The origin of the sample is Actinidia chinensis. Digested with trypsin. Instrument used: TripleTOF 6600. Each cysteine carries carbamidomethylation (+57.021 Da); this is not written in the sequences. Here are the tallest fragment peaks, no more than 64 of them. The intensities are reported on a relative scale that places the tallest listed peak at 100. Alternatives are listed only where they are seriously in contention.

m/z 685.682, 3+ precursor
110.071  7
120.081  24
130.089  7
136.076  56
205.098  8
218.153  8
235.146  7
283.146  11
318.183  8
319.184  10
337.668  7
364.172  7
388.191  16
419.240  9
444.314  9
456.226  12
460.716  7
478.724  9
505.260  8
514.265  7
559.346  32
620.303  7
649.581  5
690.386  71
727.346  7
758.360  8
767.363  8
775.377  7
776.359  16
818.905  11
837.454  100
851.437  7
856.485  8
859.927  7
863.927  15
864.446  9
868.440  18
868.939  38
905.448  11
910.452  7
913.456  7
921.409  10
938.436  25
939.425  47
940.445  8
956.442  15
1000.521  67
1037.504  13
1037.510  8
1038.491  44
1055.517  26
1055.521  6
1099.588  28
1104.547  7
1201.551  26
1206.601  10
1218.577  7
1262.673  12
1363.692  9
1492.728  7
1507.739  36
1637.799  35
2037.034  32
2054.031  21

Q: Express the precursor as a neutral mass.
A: 2054.024 Da, i.e. (m/z − 1.00728) × 3.

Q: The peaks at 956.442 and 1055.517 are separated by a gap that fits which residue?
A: Subtraction gives 99.075, which matches the residue mass of valine (V) (99.068).

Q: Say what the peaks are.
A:
mz,ion
218.153,y2 +AK
444.314,y4 +LL
559.346,y5 +D
690.386,y6 +M
837.454,y7 +F
1000.521,y8 +Y
1099.588,y9 +V
1262.673,y10 +Y
1363.692,y11 +T
1492.728,y12 +E
863.927,y14 2+ +PH
913.456,y15 2+ +V
956.442,b8
478.724,b8 2+
1055.517,b9 +V
1218.577,b10 +Y
337.668,b6-H2O 2+
775.377,b7-H2O
776.359,b7-NH3
388.191,b7-H2O 2+
938.436,b8-H2O
939.425,b8-NH3
1037.504,b9-H2O
1038.491,b9-NH3
1201.551,b10-NH3
910.452,b15-H2O 2+
110.071,imm H
120.081,imm F
136.076,imm Y

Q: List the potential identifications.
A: QTVPHETYVYFMDLLAK 99%

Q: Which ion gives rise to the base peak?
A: m/z 837.454 = y7; the last 7 residues (FMDLLAK), charge 1+.

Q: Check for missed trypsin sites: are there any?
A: None present.

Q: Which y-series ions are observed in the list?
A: y2, y4, y5, y6, y7, y8, y9, y10, y11, y12, y14 and y15.

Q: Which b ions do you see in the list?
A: b8, b9 and b10.